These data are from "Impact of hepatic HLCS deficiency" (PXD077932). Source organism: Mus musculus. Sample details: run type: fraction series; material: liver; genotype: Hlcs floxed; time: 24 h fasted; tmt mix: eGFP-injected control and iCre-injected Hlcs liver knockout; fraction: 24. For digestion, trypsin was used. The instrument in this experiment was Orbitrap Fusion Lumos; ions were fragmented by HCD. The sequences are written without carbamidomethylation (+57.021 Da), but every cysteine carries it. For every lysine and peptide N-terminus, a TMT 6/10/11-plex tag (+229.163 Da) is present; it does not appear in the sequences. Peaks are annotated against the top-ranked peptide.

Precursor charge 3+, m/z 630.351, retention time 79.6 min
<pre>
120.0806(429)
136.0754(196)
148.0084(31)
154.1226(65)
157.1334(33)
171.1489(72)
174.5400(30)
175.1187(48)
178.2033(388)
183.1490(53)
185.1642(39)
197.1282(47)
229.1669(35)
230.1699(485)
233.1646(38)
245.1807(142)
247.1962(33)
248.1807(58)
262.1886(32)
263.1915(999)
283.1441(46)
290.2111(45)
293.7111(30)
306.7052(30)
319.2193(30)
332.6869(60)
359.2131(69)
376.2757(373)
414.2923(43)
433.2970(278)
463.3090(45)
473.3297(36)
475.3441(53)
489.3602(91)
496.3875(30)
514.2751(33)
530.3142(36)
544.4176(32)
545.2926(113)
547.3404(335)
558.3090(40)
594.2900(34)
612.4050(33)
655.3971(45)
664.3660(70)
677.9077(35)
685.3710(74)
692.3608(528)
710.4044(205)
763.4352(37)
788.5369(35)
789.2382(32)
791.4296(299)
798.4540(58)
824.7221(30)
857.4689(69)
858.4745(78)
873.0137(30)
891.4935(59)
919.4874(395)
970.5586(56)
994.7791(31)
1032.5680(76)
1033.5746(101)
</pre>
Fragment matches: 376.28 -> y1 +K, 433.30 -> y2 +G, 547.34 -> y3 +N, 710.40 -> y4 +Y, 857.47 -> y5 +F, 970.56 -> y6 +L, 359.21 -> b1 +E, 545.29 -> b2 +W, 692.36 -> b3 +F, 791.43 -> b4 +V, 919.49 -> b5 +Q, 1032.57 -> b6 +L, 530.31 -> y3-NH3, 664.37 -> a3, 763.44 -> a4, 891.49 -> a5, 120.08 -> imm. F, 136.08 -> imm. Y, 230.17 -> whole tag
Best match: EWFVQLFYNGK
Probability: 99%
Close rivals: n/a
Chemical formula: C87[13C]8H135N17[15N]2O21; Calculated monoisotopic mass: 1888.0289 Da; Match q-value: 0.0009; Measured neutral mass: 1888.031 Da; Residues the ladder does not order: none